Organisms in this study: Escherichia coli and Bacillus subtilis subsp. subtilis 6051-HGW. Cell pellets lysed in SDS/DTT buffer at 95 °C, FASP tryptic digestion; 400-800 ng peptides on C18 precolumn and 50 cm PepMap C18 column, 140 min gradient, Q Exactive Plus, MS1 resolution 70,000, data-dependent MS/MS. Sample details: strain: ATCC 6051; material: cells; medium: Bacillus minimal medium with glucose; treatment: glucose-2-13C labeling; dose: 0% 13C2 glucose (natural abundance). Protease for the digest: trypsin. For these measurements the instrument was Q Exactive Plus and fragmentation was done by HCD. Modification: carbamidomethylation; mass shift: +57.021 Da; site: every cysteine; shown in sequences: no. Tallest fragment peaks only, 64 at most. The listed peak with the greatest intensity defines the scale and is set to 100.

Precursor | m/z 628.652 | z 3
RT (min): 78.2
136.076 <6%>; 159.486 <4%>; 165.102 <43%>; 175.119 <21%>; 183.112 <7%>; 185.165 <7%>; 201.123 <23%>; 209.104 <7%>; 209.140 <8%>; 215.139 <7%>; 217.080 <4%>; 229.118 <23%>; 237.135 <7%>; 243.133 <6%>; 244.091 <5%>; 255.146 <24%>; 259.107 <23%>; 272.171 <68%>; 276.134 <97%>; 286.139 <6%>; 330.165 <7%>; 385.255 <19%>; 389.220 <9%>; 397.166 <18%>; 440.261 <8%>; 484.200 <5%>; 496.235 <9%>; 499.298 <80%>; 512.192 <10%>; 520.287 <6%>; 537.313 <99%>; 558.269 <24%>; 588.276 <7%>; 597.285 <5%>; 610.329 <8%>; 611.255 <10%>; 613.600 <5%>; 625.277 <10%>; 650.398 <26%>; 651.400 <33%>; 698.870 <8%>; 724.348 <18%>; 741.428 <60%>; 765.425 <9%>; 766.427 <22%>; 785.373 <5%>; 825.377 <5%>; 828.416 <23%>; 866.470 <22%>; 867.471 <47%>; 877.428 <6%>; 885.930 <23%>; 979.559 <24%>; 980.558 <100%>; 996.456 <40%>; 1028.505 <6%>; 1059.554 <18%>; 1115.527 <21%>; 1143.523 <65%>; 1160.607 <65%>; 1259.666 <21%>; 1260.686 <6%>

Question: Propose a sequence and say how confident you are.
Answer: {"IDGMAHVTGGGFIENIPR": "confident"}

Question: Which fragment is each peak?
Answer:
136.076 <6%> ?; 159.486 <4%> ?; 165.102 <43%> ?; 175.119 <21%> y1; 183.112 <7%> ?; 185.165 <7%> ?; 201.123 <23%> a2; 209.104 <7%> AH internal; 209.140 <8%> HV-CO internal; 215.139 <7%> IE-CO internal; 217.080 <4%> ?; 229.118 <23%> b2; 237.135 <7%> HV internal; 243.133 <6%> IE internal; 244.091 <5%> EN internal; 255.146 <24%> y2-NH3; 259.107 <23%> ?; 272.171 <68%> y2; 276.134 <97%> ?; 286.139 <6%> b3; 330.165 <7%> ?; 385.255 <19%> y3; 389.220 <9%> ?; 397.166 <18%> GMAH internal; 440.261 <8%> ?; 484.200 <5%> ?; 496.235 <9%> ?; 499.298 <80%> y4; 512.192 <10%> ?; 520.287 <6%> ?; 537.313 <99%> ?; 558.269 <24%> ?; 588.276 <7%> ?; 597.285 <5%> a6; 610.329 <8%> y5-H2O; 611.255 <10%> ?; 613.600 <5%> ?; 625.277 <10%> b6; 650.398 <26%> ?; 651.400 <33%> ?; 698.870 <8%> y13²⁺; 724.348 <18%> b7; 741.428 <60%> y6; 765.425 <9%> ?; 766.427 <22%> ?; 785.373 <5%> ?; 825.377 <5%> ?; 828.416 <23%> y16²⁺; 866.470 <22%> ?; 867.471 <47%> ?; 877.428 <6%> y17-NH3²⁺; 885.930 <23%> y17²⁺; 979.559 <24%> ?; 980.558 <100%> ?; 996.456 <40%> b11; 1028.505 <6%> ?; 1059.554 <18%> y10; 1115.527 <21%> a12; 1143.523 <65%> b12; 1160.607 <65%> y11; 1259.666 <21%> y12; 1260.686 <6%> ?
Another precursor seems to contribute: FQLTDIPPAPR [z=2] - b2 276.134, b3 389.220, y4 440.261, y5 537.313, y6 650.398, y7 765.425, y8 866.470, y9 979.559